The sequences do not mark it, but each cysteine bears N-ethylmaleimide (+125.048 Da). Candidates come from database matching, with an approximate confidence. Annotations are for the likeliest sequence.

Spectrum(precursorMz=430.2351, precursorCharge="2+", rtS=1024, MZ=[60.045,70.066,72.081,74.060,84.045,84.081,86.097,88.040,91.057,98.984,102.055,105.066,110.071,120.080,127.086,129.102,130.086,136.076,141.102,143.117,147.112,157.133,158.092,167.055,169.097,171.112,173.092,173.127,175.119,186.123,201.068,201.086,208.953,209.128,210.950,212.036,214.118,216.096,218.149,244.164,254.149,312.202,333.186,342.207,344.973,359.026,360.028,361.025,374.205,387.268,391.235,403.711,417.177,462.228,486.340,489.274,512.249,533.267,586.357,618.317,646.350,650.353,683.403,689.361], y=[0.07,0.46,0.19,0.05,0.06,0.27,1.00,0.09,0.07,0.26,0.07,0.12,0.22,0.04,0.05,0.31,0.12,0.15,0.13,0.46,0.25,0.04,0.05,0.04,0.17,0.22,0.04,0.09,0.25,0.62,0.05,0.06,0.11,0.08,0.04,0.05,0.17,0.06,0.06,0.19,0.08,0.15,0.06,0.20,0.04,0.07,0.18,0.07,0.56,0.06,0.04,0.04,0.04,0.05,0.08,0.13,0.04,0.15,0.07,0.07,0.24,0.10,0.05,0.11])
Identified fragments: 175.119 = y1+ +R, 333.186 = y3+ +SA, 462.228 = y4+ +E, 533.267 = y5+ +A, 646.350 = y6+ +L, 214.118 = b2+ +NV, 158.092 = y1-NH3+, 186.123 = a2+, 60.045 = imm(S), 72.081 = imm(V), 84.045 = imm(E-H2O), 86.097 = imm(L/I), 102.055 = imm(E)
Leading candidate: NVLAESAR - likely, 80%; another sequence or form - unlikely, 20%

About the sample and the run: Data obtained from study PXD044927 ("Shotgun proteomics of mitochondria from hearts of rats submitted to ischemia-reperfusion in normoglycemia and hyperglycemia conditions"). The sample was taken from Rattus norvegicus. Experimental condition: material: cardiac mitochondria; treatment: ex vivo ischemia-reperfusion; medium: hyperglycemic Krebs-Henseleit buffer. The digest was prepared with trypsin. The peptides were measured on Q Exactive HF.